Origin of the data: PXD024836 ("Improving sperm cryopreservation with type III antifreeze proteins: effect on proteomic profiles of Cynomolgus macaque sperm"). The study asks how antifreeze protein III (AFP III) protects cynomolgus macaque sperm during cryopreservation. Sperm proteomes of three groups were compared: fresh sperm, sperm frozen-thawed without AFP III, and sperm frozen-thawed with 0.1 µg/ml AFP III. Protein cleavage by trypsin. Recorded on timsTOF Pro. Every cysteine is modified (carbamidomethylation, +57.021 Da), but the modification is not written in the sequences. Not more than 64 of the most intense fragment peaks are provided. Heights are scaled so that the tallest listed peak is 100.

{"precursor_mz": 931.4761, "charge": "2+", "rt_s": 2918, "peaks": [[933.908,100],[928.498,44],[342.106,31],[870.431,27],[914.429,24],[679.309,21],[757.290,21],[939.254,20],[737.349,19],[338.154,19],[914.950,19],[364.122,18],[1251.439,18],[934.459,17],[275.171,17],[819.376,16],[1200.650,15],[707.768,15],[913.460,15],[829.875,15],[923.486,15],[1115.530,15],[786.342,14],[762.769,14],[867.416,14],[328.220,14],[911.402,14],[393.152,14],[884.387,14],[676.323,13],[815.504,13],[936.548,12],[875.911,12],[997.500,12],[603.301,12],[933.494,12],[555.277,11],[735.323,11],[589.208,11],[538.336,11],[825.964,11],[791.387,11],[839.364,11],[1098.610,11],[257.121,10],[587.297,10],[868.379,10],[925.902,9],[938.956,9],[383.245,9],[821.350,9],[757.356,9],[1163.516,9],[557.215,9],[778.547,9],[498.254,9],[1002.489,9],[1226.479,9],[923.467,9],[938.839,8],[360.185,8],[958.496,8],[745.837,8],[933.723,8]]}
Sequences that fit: {"LSTVDM(+15.99)TGIPTLDNLQK": "low"}
Observed mass: 1860.938 Da
Peak annotations: 275.171 -> y2; 498.254 -> b5-H2O; 928.498 -> y8; 934.459 -> b9; 1098.610 -> y10